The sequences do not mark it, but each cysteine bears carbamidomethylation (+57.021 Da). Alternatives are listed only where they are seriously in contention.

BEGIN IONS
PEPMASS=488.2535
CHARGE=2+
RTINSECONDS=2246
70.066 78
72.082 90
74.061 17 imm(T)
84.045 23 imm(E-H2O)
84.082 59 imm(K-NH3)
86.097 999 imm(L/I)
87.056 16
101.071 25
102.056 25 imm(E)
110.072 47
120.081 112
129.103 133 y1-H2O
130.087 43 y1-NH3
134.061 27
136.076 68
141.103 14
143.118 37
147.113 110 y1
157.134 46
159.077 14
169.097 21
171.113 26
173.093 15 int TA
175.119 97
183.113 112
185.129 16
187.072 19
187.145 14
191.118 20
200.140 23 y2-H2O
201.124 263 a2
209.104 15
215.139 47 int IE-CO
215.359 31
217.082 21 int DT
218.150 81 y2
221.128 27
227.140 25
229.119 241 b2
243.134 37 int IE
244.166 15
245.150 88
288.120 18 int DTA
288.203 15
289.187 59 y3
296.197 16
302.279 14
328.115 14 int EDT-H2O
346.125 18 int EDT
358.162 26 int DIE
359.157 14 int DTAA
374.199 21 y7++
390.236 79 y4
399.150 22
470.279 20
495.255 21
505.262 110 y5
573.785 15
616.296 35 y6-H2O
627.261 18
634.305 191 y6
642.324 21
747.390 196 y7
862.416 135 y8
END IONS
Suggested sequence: LDIEDTAAK, 98%
Calculated monoisotopic mass: 974.4920 Da
Precursor error: +0.4 ppm
Share of listed intensity explained: 71%
Bonds covered: 8 of 8
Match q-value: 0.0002
Protein: Uncharacterized protein (Esi_0115_0031, D7FHX9)
Position in protein: 80-88
Species: Ectocarpus siliculosus

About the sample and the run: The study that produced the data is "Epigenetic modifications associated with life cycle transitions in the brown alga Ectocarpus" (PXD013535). Taxon: Ectocarpus siliculosus. Sample conditions: strain: Ec32; material: histones from isolated nuclei; extract: acid-extracted histones, SDS-PAGE gel band, protease digest. The digesting enzyme was trypsin. Instrument: Q Exactive HF-X, HCD.